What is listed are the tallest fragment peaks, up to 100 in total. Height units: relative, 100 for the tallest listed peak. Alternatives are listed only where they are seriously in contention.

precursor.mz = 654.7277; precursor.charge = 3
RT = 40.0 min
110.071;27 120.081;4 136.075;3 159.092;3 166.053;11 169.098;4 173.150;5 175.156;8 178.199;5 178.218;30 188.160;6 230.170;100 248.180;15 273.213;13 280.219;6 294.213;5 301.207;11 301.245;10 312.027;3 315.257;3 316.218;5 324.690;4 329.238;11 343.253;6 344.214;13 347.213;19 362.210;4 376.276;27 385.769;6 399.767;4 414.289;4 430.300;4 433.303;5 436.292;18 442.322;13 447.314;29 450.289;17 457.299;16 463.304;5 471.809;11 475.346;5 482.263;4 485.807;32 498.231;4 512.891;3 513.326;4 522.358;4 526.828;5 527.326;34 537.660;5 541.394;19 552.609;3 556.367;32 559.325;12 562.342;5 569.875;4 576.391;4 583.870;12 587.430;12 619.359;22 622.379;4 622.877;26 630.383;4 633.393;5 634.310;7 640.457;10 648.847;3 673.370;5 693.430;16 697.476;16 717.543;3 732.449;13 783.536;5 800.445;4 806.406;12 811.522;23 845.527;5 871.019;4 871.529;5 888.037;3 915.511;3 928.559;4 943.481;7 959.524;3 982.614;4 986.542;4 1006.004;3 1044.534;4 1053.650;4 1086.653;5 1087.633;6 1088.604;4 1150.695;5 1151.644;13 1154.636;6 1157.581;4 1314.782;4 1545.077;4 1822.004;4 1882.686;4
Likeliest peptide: [TMT6plex]-K[TMT6plex]PNTAM[Oxidation]LLGDAK[TMT6plex] (99%)
PTMs: a TMT 6/10/11-plex tag on the N-terminus, a TMT 6/10/11-plex tag on K1, oxidation on M6 and a TMT 6/10/11-plex tag on K12 | Share of listed intensity explained: 29% | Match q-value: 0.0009 | Protein's organism: Mus musculus | Termini: one end was not made by the enzyme | Order taken from the database: P2-N3
Marked peaks:
376.276  y1
447.314  y2
562.342  y3
619.359  y4
732.449  y5
845.527  y6
587.430  b1
294.213  b1(2+)
399.767  b3(2+)
450.289  b4(2+)
485.807  b5(2+)
559.325  b6(2+)
1053.650  b6-CH4SO
633.393  parent-CH4SO(3+)
230.170  cleaved tag

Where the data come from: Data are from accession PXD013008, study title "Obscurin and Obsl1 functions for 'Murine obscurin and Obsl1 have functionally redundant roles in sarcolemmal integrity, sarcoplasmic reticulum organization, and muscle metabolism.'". Taxonomy: Mus musculus. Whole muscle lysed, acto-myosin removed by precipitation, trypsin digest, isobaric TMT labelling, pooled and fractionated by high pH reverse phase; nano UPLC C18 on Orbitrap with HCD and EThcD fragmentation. Sample conditions: run type: fraction series; material: soleus muscle. Proteolytic enzyme: trypsin. MS instrument: LTQ Orbitrap Elite | fragmentation: HCD.